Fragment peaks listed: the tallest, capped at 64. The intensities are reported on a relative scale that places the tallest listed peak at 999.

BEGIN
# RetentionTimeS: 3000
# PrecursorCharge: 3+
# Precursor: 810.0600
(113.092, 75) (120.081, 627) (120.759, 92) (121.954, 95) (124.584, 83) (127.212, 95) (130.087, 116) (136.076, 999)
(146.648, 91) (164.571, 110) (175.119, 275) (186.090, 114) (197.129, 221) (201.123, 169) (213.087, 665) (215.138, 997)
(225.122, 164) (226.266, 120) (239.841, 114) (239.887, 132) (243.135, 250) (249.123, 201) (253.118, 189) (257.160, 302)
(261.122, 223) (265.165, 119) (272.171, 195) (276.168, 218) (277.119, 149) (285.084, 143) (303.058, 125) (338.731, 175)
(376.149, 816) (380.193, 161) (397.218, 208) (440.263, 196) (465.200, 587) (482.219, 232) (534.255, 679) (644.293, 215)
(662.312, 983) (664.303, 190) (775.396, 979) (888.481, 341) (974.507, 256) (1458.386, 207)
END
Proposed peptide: ELSSTEAQLHDAQELLQEETR picked at isotope +1
Conf.: 0.90
Runners-up: none in contention
Elemental formula: C100H163N29O41
Backbone bonds with an ion: 7 of 20
Neutral mass: 2427.158 Da (M+1 peak)
Interpreted peaks:
  175.119 y1
  215.138 a2
  225.122 b2-H2O
  243.135 b2
  276.168 y2
  534.255 y4
  662.312 y5
  775.396 y6
  888.481 y7

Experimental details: Taxon: Homo sapiens. The protease here was trypsin. The technique used to fragment the peptides was HCD.